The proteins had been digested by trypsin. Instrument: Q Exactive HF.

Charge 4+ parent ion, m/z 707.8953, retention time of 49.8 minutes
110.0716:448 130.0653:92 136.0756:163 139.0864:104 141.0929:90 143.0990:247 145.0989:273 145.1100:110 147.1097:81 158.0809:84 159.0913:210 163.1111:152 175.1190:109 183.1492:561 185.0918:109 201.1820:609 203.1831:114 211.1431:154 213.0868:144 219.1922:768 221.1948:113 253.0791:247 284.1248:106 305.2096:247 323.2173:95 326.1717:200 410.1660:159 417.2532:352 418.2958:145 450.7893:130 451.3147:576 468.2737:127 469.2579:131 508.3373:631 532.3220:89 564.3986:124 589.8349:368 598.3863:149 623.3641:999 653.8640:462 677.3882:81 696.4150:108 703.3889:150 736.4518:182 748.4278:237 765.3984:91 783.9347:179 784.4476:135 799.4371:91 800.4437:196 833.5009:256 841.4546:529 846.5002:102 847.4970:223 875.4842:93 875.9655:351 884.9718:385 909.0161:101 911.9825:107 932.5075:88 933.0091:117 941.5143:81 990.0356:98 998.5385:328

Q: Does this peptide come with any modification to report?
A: Yes, it carries an iTRAQ 8-plex tag on the N-terminus, an iTRAQ 8-plex tag on K2 and an iTRAQ 8-plex tag on K16.

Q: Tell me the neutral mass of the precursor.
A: By the relation M = (m/z − 1.00728) × 4, M is 2827.552 Da.

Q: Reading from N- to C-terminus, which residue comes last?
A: It is lysine (K).

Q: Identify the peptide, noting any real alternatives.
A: [iTRAQ8plex]-YK[iTRAQ8plex]YDQLFDSLNPIDGK[iTRAQ8plex]
Conf.: 99%
Other candidates: -

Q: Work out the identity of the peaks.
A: 136.0756 -> imm(Y); 183.1492 -> int. PI-CO; 211.1431 -> int. PI; 305.2096 -> tag ion; 326.1717 -> int. PID; 417.2532 -> y5++; 450.7893 -> b2++; 451.3147 -> y1+; 468.2737 -> b1+; 508.3373 -> y2+; 532.3220 -> b3++; 589.8349 -> b4++; 623.3641 -> y3+; 653.8640 -> b5++; 703.3889 -> prec-H2O++++; 736.4518 -> y4+; 783.9347 -> b7++; 833.5009 -> y5+; 841.4546 -> b8++; 875.9655 -> b9-H2O++; 884.9718 -> b9++; 932.5075 -> b10-H2O++; 933.0091 -> b10-H2O++ isotope; 941.5143 -> b10++; 998.5385 -> b11++

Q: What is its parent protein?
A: EH domain-containing protein 1 (C7M84_003308, A0A3R7N5R2), residues 425 to 440.